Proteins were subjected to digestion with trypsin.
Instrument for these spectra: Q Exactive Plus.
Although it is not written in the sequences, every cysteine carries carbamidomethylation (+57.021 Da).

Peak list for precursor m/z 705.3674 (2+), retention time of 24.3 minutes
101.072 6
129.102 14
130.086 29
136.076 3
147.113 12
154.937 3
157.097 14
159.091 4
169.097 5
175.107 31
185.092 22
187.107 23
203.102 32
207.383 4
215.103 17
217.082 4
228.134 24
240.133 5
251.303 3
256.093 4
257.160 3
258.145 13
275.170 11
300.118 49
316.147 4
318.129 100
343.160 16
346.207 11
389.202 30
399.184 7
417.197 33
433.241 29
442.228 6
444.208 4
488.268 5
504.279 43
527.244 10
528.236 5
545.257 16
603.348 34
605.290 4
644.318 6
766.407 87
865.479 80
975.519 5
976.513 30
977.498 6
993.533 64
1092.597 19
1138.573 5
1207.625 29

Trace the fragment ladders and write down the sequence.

Charge 2+ and m/z 705.3674 put the neutral mass of the precursor at 1408.720 Da.

y ladder as read from the C-terminus, with water plus a proton (19.018) as the base:
y1 147.113: +128.095 = K
y2 275.170: +128.057 = Q
y3 346.207: +71.037 = A
y4 433.241: +87.034 = S
y5 504.279: +71.038 = A
y6 603.348: +99.069 = V
y7 766.407: +163.059 = Y
y8 865.479: +99.072 = V
y9 993.533: +128.054 = Q
y10 1092.597: +99.064 = V
y11 1207.625: +115.028 = D
From the last y ion up to MH+: 202.10 = possibly T + T

b ions in order from the N-terminus, measured from a proton (1.007):
b2 203.102: +202.095 = a gap that could be A + M, or T + T
b3 318.129: +115.027 = D
b4 417.197: +99.068 = V
b5 545.257: +128.060 = Q
b6 644.318: +99.061 = V
b(n) 977.498: +333.180 = a stretch that the mass alone does not identify

Combined: [202.095]DVQVYVASAQK. These steps give only the mass of each gap.

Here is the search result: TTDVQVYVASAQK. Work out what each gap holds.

202.095: TT, 202.095 by calculation
Whole peptide: calculated 1408.720 Da, measured 1408.720.

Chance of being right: 0.99
Annotated peaks: [(101.072, "imm. Q"), (129.102, "y1-H2O+"), (130.086, "y1-NH3+"), (136.076, "imm. Y"), (147.113, "y1+"), (175.107, "a2+"), (185.092, "b2-H2O+"), (187.107, "int DV-CO"), (203.102, "b2+"), (215.103, "int DV"), (217.082, "int TD"), (228.134, "int VQ"), (257.160, "y2-H2O+"), (258.145, "y2-NH3+"), (275.170, "y2+"), (300.118, "b3-H2O+"), (318.129, "b3+"), (343.160, "int DVQ"), (346.207, "y3+"), (389.202, "a4+"), (399.184, "b4-H2O+"), (417.197, "b4+"), (433.241, "y4+"), (442.228, "int DVQV"), (444.208, "int TDVQ"), (488.268, "y9-H2O++"), (504.279, "y5+"), (527.244, "b5-H2O+"), (528.236, "b5-NH3+"), (545.257, "b5+"), (603.348, "y6+"), (644.318, "b6+"), (766.407, "y7+"), (865.479, "y8+"), (975.519, "y9-H2O+"), (976.513, "y9-NH3+"), (977.498, "b9+"), (993.533, "y9+"), (1092.597, "y10+"), (1207.625, "y11+")]